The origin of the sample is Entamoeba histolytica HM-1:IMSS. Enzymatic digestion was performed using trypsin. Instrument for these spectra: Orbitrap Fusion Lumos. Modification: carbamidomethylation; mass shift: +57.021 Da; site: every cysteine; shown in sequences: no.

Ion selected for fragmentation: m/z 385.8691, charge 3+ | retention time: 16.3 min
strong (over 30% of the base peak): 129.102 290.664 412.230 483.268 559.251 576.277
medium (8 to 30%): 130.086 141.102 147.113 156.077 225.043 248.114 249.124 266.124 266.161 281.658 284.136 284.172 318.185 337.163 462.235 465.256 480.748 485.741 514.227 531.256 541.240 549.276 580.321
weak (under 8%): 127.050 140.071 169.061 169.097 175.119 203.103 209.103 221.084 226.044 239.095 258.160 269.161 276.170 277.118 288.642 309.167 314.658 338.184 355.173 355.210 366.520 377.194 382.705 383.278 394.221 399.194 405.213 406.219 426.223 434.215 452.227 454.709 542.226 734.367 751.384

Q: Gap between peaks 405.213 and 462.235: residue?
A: The two peaks differ by 57.022; this matches glycine (G), residue mass 57.021.

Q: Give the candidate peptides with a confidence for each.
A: {"KFEGNPAGAHK": "secure"}

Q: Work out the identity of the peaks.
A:
ion	m/z
y1	147.113
y2	284.172
y3	355.210
y4	412.230
y5	483.268
y6	580.321
y6 2+	290.664
y8	751.384
b2	276.170
b3	405.213
b4	462.235
b5	576.277
b5 2+	288.642
y1-H2O	129.102
y1-NH3	130.086
y2-H2O	266.161
y3-NH3	338.184
y4-H2O	394.221
b2-H2O	258.160
b5-NH3	559.251
internal PA-CO	141.102
internal PA	169.097
internal AH	209.103
internal FE-CO	249.124
internal GAH	266.124
internal FE	277.118
internal AGAH	337.163
internal PAGAH	434.215

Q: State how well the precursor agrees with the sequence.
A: The theoretical m/z is 385.8684, which gives an error of +1.9 ppm.

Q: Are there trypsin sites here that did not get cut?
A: 1, after K1.

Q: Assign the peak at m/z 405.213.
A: For m/z 405.213, the assignment is b3: the first 3 residues (KFE), charge 1+.

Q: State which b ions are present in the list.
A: b2, b3, b4 and b5.